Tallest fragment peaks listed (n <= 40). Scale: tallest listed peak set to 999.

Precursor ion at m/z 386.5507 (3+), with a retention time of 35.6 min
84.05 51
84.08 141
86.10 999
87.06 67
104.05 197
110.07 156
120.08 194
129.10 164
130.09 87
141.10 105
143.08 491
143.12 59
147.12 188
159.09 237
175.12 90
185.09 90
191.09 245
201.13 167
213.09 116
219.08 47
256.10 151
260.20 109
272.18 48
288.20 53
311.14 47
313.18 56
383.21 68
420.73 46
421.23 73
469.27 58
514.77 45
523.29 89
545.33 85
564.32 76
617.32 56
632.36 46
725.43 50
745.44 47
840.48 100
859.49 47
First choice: not identified

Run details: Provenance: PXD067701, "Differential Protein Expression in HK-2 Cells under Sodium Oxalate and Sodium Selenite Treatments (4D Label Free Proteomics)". Source organism: Homo sapiens. Protease used: trypsin. Fragment spectra were generated by HCD and measured on Q Exactive.